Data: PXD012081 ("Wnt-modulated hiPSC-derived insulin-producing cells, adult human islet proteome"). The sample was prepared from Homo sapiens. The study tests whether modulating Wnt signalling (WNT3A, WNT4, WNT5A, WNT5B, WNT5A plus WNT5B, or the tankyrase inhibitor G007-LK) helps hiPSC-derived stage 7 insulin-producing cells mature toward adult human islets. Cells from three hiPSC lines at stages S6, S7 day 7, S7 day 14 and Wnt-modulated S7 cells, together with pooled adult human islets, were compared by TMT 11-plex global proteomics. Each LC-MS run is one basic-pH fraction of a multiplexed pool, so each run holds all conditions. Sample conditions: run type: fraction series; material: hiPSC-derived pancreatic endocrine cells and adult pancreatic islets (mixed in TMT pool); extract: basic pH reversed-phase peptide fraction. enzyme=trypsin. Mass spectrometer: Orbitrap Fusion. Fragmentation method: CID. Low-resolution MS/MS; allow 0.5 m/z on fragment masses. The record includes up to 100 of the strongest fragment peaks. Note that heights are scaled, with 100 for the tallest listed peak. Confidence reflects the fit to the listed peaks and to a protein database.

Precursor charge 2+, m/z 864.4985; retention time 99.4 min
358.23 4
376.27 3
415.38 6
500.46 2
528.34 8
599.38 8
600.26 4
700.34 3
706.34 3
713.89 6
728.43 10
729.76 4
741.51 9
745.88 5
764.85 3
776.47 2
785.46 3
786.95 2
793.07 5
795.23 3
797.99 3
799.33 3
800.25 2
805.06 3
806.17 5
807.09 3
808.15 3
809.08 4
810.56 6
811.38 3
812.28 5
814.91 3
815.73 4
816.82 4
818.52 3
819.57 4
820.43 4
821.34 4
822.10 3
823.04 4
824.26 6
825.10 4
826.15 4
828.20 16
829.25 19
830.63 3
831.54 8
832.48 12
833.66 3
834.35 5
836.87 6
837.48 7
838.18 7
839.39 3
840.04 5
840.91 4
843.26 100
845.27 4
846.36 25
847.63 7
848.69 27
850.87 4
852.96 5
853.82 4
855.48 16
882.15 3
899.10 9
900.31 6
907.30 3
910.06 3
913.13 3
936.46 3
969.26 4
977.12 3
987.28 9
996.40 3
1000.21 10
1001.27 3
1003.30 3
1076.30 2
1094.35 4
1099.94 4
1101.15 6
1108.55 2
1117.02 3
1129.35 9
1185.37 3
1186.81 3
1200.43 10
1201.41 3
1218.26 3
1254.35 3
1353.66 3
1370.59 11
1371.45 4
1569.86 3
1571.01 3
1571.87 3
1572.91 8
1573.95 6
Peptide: [+229.1629]-QGLAETASPVAVSLR, 99%
Chemical formula: C72[13C]4H131N20[15N]O24; Precursor mass error: +2.5 ppm; Protein match: Pericentriolar material 1 protein (PCM1, Q15154); Location: 854-868; Order not fixed by the main ion series: G2-L3, P9-A11, V12-R15
Fragment annotation:
- 599.38: b4
- 600.26: b4 isotope
- 728.43: b5
- 741.51: y7
- 812.28: b6-NH3
- 828.20: y8
- 829.25: b6
- 855.48: precursor-H2O++
- 899.10: y9
- 969.26: b8-H2O
- 987.28: b8
- 1000.21: y10
- 1001.27: y10 isotope
- 1129.35: y11
- 1200.43: y12
- 1201.41: y12 isotope
- 1254.35: b11
- 1370.59: y14
- 1371.45: y14 isotope